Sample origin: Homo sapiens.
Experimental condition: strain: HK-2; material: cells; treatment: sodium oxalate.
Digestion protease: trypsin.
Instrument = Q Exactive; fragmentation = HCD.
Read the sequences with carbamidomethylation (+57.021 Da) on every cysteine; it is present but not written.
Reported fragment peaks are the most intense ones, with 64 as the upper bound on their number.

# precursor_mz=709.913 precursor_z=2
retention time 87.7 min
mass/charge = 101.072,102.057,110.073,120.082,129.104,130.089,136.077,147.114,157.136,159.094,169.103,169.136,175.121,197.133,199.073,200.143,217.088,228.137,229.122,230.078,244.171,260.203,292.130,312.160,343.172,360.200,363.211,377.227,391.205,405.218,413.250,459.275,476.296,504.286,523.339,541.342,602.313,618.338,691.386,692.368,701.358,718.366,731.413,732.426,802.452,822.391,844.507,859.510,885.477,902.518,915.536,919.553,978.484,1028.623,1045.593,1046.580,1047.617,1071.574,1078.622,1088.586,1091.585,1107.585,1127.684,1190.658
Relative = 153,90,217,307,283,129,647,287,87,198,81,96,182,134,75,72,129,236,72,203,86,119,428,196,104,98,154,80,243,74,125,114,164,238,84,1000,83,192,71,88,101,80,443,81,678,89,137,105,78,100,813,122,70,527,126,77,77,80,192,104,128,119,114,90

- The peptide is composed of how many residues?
  It contains 13 residues.

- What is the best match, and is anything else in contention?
  * AGYVLIALNTVER, 0.99

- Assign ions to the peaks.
  101.07 [a2], 102.06 [immonium E], 136.08 [immonium Y], 175.12 [y1], 292.13 [b3], 391.21 [b4], 504.29 [b5], 618.34 [y5], 731.41 [y6], 802.45 [y7], 915.54 [b9], 1028.62 [y9], 1127.68 [y10]